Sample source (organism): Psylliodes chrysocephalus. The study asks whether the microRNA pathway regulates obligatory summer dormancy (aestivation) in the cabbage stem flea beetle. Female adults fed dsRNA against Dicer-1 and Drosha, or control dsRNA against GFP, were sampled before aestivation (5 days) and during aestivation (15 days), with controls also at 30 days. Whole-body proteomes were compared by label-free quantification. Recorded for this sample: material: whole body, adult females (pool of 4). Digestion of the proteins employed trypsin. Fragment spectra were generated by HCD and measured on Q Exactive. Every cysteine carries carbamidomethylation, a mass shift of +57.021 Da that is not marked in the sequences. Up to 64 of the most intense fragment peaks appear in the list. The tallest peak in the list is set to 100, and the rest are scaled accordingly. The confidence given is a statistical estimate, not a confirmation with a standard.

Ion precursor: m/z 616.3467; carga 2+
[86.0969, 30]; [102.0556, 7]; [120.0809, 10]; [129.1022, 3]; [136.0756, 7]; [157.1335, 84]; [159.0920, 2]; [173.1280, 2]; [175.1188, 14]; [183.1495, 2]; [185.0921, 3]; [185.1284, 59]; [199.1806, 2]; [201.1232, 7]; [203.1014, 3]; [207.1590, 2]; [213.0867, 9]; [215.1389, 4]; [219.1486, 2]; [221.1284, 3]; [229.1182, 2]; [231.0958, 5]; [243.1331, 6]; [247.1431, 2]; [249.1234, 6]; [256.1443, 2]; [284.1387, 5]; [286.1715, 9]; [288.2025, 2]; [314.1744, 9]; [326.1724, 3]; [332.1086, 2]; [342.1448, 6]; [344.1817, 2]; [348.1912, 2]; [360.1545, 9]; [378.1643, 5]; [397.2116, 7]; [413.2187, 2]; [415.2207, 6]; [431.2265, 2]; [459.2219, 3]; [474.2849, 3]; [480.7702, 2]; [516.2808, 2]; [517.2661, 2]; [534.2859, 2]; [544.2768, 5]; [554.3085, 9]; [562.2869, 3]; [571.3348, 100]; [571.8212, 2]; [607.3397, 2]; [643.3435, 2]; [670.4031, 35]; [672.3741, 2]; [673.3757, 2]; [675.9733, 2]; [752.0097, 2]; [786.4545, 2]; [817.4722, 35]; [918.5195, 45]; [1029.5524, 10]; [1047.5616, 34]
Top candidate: TIEAFREPLR (90%)
Calculated mass: 1230.6721 Da
Precursor error: +5.5 ppm
Source protein: Phosphoglycerate kinase (PSYICH_LOCUS11783, A0A9P0D9P9)
Residues: 347-356
Taxon: Psylliodes chrysocephalus
Annotated peaks:
* 86.10 = imm(L/I)
* 102.06 = imm(E)
* 120.08 = imm(F)
* 175.12 = y1+
* 215.14 = b2+
* 288.20 = y2+
* 326.17 = b3-H2O+
* 344.18 = b3+
* 397.21 = b4-H2O+
* 415.22 = b4+
* 544.28 = b5-H2O+
* 562.29 = b5+
* 607.34 = p-H2O++
* 670.40 = y5+
* 817.47 = y6+